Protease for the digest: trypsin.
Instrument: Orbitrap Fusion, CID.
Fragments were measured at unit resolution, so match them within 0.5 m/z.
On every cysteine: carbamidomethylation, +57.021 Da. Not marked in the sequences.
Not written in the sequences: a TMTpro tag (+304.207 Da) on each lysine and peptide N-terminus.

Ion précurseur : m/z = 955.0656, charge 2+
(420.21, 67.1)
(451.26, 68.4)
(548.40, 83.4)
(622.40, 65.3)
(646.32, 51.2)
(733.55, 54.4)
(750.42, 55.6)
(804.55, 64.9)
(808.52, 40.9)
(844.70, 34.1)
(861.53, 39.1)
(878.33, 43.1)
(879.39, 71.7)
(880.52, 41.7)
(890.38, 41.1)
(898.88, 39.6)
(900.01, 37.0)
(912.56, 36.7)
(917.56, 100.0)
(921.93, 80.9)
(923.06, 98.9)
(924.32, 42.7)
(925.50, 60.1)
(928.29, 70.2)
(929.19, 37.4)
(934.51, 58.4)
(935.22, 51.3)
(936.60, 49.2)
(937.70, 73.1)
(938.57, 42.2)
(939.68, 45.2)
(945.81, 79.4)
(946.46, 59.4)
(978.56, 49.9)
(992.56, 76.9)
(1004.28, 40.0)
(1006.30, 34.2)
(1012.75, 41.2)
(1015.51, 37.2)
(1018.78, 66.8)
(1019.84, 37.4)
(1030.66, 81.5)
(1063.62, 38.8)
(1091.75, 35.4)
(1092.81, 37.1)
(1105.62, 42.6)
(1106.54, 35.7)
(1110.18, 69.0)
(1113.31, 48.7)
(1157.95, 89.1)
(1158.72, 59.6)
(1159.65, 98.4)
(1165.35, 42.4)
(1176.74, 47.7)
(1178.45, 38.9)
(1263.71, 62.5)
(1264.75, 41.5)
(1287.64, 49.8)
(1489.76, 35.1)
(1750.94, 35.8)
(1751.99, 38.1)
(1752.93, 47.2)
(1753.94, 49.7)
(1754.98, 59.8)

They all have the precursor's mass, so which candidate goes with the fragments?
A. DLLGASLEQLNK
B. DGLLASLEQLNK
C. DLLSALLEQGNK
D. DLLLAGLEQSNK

C fits best. Per candidate, the matched b and y ions number 7 for A, 5 for B, 17 for C and 5 for D.

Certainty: firm, 99%
What each peak is: 451.26 y1; 622.40 y3; 750.42 y4; 879.39 y5; 992.56 y6; 1105.62 y7; 1176.74 y8; 1263.71 y9; 1489.76 y11; 420.21 b1; 646.32 b3; 733.55 b4; 804.55 b5; 917.56 b6; 1030.66 b7; 1159.65 b8; 1287.64 b9; 945.81 precursor-H2O²⁺; 880.52 y5 iso1; 1106.54 y7 iso1; 1264.75 y9 iso1